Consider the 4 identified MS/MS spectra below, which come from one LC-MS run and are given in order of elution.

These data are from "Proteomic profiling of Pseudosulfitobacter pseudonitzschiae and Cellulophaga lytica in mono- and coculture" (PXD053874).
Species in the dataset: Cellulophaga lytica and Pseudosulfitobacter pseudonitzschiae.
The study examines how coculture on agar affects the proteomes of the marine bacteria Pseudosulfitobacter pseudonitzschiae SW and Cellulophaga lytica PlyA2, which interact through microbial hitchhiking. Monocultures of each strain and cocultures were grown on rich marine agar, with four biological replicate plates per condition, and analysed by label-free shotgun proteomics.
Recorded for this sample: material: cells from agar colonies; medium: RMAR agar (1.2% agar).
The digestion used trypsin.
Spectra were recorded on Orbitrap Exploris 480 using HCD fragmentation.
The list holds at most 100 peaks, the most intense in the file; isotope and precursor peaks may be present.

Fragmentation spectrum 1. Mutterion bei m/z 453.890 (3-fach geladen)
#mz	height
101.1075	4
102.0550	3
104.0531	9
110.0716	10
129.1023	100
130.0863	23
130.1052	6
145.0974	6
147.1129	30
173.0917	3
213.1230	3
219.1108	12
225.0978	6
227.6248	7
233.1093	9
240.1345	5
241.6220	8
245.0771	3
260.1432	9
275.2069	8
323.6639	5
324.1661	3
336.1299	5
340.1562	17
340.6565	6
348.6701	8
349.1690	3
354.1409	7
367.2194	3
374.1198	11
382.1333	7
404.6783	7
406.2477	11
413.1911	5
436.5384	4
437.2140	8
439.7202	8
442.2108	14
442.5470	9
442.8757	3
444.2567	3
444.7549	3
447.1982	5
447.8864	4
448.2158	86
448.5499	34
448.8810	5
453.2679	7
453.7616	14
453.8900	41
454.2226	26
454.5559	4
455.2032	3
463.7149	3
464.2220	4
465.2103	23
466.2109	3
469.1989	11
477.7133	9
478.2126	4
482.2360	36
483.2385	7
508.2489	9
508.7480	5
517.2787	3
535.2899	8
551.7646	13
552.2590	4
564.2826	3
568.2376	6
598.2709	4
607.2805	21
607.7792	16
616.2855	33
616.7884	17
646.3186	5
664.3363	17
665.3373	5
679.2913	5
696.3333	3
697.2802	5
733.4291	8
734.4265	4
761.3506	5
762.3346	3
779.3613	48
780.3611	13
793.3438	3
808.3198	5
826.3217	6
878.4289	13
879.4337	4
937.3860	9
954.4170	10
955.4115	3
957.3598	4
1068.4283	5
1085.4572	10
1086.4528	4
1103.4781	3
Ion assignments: 147.1129 y1 | 275.2069 y2 | 406.2477 y3 | 535.2899 y4 | 664.3363 y5 | 779.3613 y6 | 878.4289 y7 | 439.7202 y7(2+) | 508.2489 y8(2+) | 551.7646 y9(2+) | 616.2855 y10(2+) | 173.0917 b3(2+) | 482.2360 b4 | 241.6220 b4(2+) | 696.3333 b6 | 348.6701 b6(2+) | 413.1911 b7(2+) | 954.4170 b8 | 477.7133 b8(2+) | 1085.4572 b9 | 607.2805 b10(2+) | 129.1023 y1-18 | 130.0863 y1-17 | 517.2787 y4-18 | 646.3186 y5-18 | 323.6639 y5-18(2+) | 761.3506 y6-18 | 762.3346 y6-17 | 240.1345 b2-18 | 464.2220 b4-18 | 465.2103 b4-17 | 233.1093 b4-17(2+) | 564.2826 b5-17 | 340.1562 b6-17(2+) | 404.6783 b7-17(2+) | 937.3860 b8-17 | 469.1989 b8-17(2+) | 1068.4283 b9-17 | 598.2709 b10-18(2+) | 101.1075 a1 | 447.8864 p-18(3+) | 448.2158 p-17(3+) | 453.8900 p(3+) | 225.0978 internal SH | 245.0771 internal DE | 260.1432 internal MK | 324.1661 internal SHV | 336.1299 internal ESH-18 | 354.1409 internal ESH | 374.1198 internal DEE | 102.0550 immonium E | 104.0531 immonium M | 110.0716 immonium H | 130.1052 y1-18+i | 340.6565 b6-17(2+)+i | 349.1690 b6(2+)+i | 448.5499 p-17(3+)+i | 448.8810 p-17(3+)+2i | 454.2226 p(3+)+i | 454.5559 p(3+)+2i | 466.2109 b4-17+i | 478.2126 b8(2+)+i | 483.2385 b4+i | 508.7480 y8(2+)+i | 607.7792 b10(2+)+i | 616.7884 y10(2+)+i | 665.3373 y5+i | 780.3611 y6+i | 879.4337 y7+i | 1086.4528 b9+i
Interpretation: KESHVDEEMKK, near certain

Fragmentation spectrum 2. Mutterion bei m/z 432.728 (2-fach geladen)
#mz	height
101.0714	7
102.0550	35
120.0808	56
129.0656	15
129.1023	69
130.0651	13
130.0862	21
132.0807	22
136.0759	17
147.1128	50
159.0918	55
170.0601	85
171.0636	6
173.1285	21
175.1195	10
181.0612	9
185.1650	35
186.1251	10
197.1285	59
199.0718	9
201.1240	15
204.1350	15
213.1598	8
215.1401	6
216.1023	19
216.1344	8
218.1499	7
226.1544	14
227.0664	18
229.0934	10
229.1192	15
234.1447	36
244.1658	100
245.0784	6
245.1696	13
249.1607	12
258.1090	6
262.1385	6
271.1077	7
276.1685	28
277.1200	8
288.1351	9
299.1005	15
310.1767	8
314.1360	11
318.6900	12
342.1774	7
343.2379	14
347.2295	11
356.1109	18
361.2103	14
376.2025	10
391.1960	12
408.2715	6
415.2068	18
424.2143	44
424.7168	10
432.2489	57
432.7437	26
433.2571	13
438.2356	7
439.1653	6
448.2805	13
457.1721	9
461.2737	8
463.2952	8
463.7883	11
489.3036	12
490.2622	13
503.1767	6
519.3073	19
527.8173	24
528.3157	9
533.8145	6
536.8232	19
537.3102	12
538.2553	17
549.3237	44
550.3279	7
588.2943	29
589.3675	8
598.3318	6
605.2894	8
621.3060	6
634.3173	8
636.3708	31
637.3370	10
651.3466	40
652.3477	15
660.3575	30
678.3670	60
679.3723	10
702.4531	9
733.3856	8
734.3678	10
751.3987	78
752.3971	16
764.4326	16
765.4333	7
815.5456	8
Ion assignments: 147.1128 y1 | 234.1447 y2 | 347.2295 y3 | 448.2805 y4 | 549.3237 y5 | 678.3670 y6 | 129.1023 y1-18 | 130.0862 y1-17 | 216.1344 y2-18 | 660.3575 y6-18 | 288.1351 a2 | 424.2143 p-17(2+) | 102.0550 immonium E | 159.0918 immonium W | 424.7168 p-17(2+)+i | 550.3279 y5+i | 679.3723 y6+i
Interpretation: WETTISK, near certain
Likely interfering peptide: IDFKVDK [z=2] - 229.1192 b2 | 262.1385 y2 | 361.2103 y3 | 489.3036 y4 | 636.3708 y5 | 751.3987 y6

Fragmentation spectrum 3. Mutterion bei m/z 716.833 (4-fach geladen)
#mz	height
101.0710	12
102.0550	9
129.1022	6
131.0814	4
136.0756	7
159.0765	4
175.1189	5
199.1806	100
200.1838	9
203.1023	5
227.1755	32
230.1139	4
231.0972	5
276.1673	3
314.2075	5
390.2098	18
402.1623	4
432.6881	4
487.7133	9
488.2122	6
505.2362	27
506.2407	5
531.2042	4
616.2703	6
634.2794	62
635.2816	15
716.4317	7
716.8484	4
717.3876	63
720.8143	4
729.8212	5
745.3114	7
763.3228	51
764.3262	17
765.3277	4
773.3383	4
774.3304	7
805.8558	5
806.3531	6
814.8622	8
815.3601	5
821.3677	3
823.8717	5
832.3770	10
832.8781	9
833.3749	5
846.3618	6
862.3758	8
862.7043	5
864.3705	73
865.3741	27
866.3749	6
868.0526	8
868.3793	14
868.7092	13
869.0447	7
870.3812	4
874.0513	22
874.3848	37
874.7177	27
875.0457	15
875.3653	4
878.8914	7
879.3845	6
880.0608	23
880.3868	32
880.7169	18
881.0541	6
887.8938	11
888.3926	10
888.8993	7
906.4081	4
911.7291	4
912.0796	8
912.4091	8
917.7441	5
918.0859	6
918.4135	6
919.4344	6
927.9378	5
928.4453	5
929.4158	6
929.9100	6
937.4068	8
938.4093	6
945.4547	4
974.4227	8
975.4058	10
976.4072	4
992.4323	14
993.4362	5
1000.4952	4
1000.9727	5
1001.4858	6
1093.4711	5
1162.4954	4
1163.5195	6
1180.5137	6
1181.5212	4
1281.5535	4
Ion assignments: 175.1189 y1 | 276.1673 y2 | 390.2098 y3 | 505.2362 y4 | 634.2794 y5 | 763.3228 y6 | 864.3705 y7 | 432.6881 y7(2+) | 992.4323 y8 | 1093.4711 y9 | 1180.5137 y10 | 1281.5535 y11 | 880.0608 y22(3+) | 917.7441 y23(3+) | 227.1755 b2 | 314.2075 b3 | 1000.4952 b9 | 1000.9727 b17(2+) | 616.2703 y5-18 | 745.3114 y6-18 | 846.3618 y7-18 | 974.4227 y8-18 | 975.4058 y8-17 | 487.7133 y8-18(2+) | 1162.4954 y10-18 | 927.9378 b16-18(2+) | 199.1806 a2 | 131.0814 internal SA-28 | 159.0765 internal SA | 203.1023 internal TE-28 | 230.1139 internal TQ | 231.0972 internal TE | 402.1623 internal SANE | 101.0710 immonium Q | 102.0550 immonium E | 136.0756 immonium Y | 200.1838 a2+i | 488.2122 y8-18(2+)+i | 506.2407 y4+i | 635.2816 y5+i | 764.3262 y6+i | 765.3277 y6+2i | 865.3741 y7+i | 866.3749 y7+2i | 918.0859 y23(3+)+i | 918.4135 y23(3+)+2i | 928.4453 b16-18(2+)+i | 976.4072 y8-17+i | 993.4362 y8+i | 1181.5212 y10+i
Interpretation: IISANEEKDYKEYTSTQTEEDNTR, near certain

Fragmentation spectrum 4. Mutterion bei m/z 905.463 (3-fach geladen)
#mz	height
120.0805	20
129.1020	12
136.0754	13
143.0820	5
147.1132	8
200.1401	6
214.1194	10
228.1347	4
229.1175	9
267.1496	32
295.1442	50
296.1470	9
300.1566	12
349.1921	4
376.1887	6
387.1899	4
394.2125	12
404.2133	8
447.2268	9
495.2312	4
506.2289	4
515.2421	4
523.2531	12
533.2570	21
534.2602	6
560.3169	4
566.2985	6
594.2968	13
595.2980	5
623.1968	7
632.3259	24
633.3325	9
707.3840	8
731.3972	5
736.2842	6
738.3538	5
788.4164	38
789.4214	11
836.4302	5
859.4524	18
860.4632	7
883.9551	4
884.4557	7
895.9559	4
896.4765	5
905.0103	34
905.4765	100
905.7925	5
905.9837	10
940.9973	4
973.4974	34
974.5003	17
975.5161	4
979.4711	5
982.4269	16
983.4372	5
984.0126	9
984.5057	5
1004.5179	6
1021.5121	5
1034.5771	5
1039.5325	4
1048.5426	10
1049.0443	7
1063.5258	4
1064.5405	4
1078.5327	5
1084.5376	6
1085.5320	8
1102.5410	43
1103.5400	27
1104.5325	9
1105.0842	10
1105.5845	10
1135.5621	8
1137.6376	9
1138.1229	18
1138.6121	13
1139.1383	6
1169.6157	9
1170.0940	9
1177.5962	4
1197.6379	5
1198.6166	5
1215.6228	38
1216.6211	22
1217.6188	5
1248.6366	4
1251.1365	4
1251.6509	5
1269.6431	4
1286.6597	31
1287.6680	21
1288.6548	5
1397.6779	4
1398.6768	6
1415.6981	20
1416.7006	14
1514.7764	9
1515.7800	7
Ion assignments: 147.1132 y1 | 883.9551 y15(2+) | 984.0126 y17(2+) | 1048.5426 y18(2+) | 1105.0842 y19(2+) | 1169.6157 y20(2+) | 1251.1365 y21(2+) | 1286.6597 y22(2+) | 143.0820 b2 | 214.1194 b3 | 506.2289 b5 | 129.1020 y1-18 | 975.5161 y17-17(2+) | 1039.5325 y18-18(2+) | 120.0805 immonium F | 136.0754 immonium Y | 884.4557 y15(2+)+i | 984.5057 y17(2+)+i | 1049.0443 y18(2+)+i | 1105.5845 y19(2+)+i
Interpretation: AAAYEIESLGKQQGDFNEIDKIFK, very likely